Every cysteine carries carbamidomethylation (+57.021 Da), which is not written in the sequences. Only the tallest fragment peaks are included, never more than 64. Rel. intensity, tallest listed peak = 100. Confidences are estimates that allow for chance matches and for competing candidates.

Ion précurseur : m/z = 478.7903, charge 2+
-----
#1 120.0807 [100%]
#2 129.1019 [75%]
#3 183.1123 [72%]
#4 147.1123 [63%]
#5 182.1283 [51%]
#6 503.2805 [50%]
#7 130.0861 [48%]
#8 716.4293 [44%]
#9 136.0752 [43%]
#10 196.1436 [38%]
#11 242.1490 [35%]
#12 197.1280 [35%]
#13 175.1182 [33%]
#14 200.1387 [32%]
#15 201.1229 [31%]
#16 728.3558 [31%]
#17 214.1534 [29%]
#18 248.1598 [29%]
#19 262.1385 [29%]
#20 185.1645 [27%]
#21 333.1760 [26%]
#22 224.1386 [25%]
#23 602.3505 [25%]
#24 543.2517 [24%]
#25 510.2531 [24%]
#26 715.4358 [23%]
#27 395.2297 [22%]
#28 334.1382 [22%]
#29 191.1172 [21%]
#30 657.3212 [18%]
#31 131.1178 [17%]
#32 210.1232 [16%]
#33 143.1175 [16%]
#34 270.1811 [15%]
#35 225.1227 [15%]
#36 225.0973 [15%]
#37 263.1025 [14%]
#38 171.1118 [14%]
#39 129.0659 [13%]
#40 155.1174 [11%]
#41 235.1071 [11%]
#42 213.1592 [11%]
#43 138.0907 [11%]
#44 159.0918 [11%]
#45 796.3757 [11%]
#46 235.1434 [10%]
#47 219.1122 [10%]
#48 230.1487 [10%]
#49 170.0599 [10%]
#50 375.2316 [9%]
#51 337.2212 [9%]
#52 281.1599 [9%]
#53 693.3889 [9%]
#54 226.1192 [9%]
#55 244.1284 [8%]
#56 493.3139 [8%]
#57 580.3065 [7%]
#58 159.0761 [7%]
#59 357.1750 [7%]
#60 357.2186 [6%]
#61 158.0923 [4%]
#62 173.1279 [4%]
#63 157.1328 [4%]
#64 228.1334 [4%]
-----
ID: QLLVGLADK
Estimated confidence: very strong
Calculated monoisotopic mass: 955.5702 Da | Explained intensity: 33% | Bond coverage: 6 of 8 | Order not shown by the fragments: Q1-L2, G5-L6
Peaks accounted for: 129.1019 is y1-H2O, 130.0861 is y1-NH3, 147.1123 is y1, 214.1534 is a2, 224.1386 is b2-H2O, 225.1227 is b2-NH3, 242.1490 is b2, 244.1284 is y2-H2O, 262.1385 is y2, 270.1811 is int. LVG, 333.1760 is y3, 337.2212 is b3-H2O, 357.1750 is int. GLAD, 493.3139 is b5-H2O, 503.2805 is y5, 602.3505 is y6, 715.4358 is y7

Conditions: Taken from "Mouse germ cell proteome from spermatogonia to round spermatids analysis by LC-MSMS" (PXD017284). Species sampled: Mus musculus. Sample details: material: male germ cells; fraction: fraction 3. For digestion, trypsin was used. Fragmentation by HCD; spectra measured on Q Exactive HF.